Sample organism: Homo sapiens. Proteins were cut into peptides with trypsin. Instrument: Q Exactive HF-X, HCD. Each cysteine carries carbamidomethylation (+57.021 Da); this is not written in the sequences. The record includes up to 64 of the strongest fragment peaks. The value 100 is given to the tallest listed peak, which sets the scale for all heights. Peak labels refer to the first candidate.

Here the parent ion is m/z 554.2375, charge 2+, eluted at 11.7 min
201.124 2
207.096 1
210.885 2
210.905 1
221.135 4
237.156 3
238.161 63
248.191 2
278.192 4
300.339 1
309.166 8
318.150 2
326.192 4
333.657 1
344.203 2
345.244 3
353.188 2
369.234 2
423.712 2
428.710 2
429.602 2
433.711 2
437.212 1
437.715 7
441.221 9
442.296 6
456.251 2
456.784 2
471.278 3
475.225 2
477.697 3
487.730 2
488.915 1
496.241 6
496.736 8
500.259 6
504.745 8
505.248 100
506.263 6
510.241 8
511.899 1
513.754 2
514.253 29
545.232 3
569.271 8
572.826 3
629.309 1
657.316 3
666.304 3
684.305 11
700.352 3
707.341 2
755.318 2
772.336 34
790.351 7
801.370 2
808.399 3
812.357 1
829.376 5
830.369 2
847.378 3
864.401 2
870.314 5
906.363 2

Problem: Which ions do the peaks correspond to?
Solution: 238.161 (y2) | 353.188 (y3) | 500.259 (y4) | 326.192 (b2) | 441.221 (b3) | 870.314 (b6) | 221.135 (y2-NH3) | 684.305 (y6-H3PO4) | 423.712 (y7-H3PO4++) | 309.166 (b2-NH3) | 510.241 (b4-H3PO4) | 657.316 (b5-H3PO4) | 772.336 (b6-H3PO4) | 505.248 (p-H3PO4++) | 545.232 (p-H2O++)

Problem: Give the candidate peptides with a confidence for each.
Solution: YR(+6.02)DS(+79.97)FDGR(+6.02), probability 0.99

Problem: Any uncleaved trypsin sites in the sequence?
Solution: Missed cleavages: none.